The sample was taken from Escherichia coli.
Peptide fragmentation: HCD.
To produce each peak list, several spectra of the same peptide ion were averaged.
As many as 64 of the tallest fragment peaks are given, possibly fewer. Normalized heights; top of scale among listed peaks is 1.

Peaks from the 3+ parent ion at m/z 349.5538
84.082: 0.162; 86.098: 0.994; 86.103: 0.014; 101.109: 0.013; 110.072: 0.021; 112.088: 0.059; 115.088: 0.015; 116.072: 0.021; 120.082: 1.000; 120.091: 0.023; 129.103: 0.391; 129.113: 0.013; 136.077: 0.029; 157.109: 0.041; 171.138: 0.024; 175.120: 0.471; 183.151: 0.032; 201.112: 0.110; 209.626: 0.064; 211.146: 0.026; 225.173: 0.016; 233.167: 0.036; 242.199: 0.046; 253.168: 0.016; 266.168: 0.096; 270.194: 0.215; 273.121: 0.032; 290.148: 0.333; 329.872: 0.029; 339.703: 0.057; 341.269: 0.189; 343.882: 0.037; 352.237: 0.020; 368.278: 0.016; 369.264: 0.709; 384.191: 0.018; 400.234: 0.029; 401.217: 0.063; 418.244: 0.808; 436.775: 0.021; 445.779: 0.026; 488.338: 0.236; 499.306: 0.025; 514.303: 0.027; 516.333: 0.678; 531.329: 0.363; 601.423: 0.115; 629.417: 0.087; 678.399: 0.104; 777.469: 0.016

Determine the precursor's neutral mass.
1045.640 Da, the result of (m/z minus 1.00728) times 3.

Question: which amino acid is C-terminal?
Arginine [R].

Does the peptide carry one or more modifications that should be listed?
No, nothing to report.

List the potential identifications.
{"RLVFLKDR": "confident"}

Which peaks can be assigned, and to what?
ion	m/z
imm. K-NH3	84.082
imm. L/I	86.098
imm. K	101.109
imm. R-NH3	112.088
imm. F	120.082
a1	129.113
y1-H2O	157.109
y1	175.120
y3-NH3++	201.112
y3++	209.626
a2	242.199
b2-NH3	253.168
y4++	266.168
b2	270.194
y2-NH3	273.121
y2	290.148
y5++	339.703
a3	341.269
parent-NH3+++	343.882
b3-NH3	352.237
b3	369.264
y3-H2O	400.234
y3-NH3	401.217
y3	418.244
b7++	436.775
y7++	445.779
a4	488.338
b4-NH3	499.306
y4-NH3	514.303
b4	516.333
y4	531.329
a5	601.423
b5	629.417
y5	678.399
y6	777.469